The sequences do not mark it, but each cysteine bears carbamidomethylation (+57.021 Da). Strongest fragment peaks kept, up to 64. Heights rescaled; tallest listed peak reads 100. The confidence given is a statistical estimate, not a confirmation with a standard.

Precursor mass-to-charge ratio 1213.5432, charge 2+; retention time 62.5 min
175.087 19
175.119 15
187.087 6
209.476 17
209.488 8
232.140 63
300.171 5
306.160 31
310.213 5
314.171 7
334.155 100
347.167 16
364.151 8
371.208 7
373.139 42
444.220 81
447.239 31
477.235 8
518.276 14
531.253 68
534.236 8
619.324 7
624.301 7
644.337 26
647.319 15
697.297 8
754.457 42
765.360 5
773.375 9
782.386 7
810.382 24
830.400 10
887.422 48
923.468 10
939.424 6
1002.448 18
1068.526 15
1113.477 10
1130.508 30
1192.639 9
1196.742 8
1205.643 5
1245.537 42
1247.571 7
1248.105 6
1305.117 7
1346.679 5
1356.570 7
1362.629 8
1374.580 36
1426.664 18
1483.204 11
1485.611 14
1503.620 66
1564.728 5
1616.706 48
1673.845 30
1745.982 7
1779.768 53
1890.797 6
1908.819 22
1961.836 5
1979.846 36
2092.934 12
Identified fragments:
ion	m/z
y1	175.119
y2	232.140
y3	347.167
y4	444.220
y5	531.253
y6	644.337
y7	773.375
y8	830.400
y9	887.422
y10	1002.448
y11	1130.508
y12	1245.537
y13	1374.580
y14	1503.620
y15	1616.706
y16	1779.768
y17	1908.819
y18	1979.846
y19	2092.934
b2	334.155
b3	447.239
b4	518.276
b5	647.319
b6	810.382
b7	923.468
y11-NH3	1113.477
y13-H2O	1356.570
y14-H2O	1485.611
y17-H2O	1890.797
y18-H2O	1961.836
a2	306.160
a5	619.324
a6	782.386
int. WI	300.171
int. IAE	314.171
int. AEY	364.151
int. WIA	371.208
int. IAEY	477.235
Matches:
- FWIAEYLEEDQDGGELSPDGR, 0.99
Modified residues: none
Theoretical neutral mass: 2425.0710 Da
Error: +0.3 ppm
Bonds covered: 19 of 20
Source protein: Probable phosphoketolase (slr0453, P74690)
Protein positions: 453-473
Order not fixed by the main ion series: F1-W2

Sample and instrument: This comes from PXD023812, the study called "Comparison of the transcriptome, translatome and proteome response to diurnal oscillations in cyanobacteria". Organism: Synechocystis sp. PCC 6803 substr. GT-I. Experimental condition: strain: PCC 6803 substrain GT-I; material: cells; medium: BG-11; setting: turbidostat photobioreactor, artificial day-night light regime, 7% CO2. Enzyme used for proteolysis: trypsin. How were the spectra acquired? On Q Exactive HF, using HCD.